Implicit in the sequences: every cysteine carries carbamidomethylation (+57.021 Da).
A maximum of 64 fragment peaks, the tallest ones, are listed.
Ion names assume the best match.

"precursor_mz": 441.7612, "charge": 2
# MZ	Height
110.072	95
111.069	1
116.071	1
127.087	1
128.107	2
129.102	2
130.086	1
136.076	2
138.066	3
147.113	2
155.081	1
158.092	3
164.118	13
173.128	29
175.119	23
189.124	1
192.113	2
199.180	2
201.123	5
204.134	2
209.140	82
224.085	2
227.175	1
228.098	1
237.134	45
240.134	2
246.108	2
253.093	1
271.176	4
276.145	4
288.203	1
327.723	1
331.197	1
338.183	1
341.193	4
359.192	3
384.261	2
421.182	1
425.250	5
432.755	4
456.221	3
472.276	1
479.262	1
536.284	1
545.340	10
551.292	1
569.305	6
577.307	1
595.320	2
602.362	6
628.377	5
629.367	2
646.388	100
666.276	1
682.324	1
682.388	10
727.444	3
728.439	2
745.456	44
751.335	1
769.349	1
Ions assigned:
175.119 y1 +R
288.203 y2 +I
545.340 y5 +GSL
646.388 y6 +T
745.456 y7 +V
237.134 b2 +HV
338.183 b3 +T
595.320 b6 +GSL
158.092 y1-NH3
271.176 y2-NH3
384.261 y3-NH3
628.377 y6-H2O
629.367 y6-NH3
727.444 y7-H2O
577.307 b6-H2O
209.140 a2
432.755 prec-H2O^2
173.128 internal-VT-CO
199.180 internal-LI-CO
201.123 internal-VT
227.175 internal-LI
228.098 internal-TGS-H2O
246.108 internal-TGS
359.192 internal-TGSL
110.072 imm. H
Matches:
#1 HVTGSLIR, probability 99%
Error: -0.5 ppm | Intensity explained: 83% | Bond coverage: 5 of 7 | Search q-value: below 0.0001

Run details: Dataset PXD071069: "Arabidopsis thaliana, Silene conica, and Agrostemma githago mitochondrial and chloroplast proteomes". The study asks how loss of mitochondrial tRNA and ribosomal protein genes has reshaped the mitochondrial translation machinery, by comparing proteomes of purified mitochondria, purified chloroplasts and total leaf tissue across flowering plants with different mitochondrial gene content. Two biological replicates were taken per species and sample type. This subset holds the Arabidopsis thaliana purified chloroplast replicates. Sample details: organism: Arabidopsis thaliana; strain: Col-0; material: purified chloroplasts from rosette leaves; time: about 9 weeks after sowing; medium: potting mix, short day (10 h light); extract: PreOmics iST lysis, S-trap tryptic digest. Digestion enzyme: trypsin. Acquired on Q Exactive HF with HCD.